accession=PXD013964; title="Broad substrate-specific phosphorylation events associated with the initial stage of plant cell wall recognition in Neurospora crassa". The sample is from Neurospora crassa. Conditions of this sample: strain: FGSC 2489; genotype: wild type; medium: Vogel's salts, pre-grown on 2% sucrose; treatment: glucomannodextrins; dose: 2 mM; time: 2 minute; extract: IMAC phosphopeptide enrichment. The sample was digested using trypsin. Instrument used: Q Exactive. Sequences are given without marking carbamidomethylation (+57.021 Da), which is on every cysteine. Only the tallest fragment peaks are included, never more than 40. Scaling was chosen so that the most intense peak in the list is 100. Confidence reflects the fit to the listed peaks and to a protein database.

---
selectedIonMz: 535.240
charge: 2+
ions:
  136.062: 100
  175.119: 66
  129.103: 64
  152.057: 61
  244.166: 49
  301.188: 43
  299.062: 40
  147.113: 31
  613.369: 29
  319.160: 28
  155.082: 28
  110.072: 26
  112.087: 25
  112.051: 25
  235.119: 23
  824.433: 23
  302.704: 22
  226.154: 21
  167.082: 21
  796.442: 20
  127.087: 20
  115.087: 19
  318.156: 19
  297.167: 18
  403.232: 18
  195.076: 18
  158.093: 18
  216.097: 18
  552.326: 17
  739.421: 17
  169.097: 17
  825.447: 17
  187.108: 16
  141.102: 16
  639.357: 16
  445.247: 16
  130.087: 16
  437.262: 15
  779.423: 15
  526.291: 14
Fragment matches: 175.119 is y1 +R | 403.232 is y3 +VE | 613.369 is y5 +PI | 158.093 is y1-NH3 | 112.087 is imm. R-NH3
Candidate sequences:
  QM(+15.99)T(+79.97)PIVER 0.65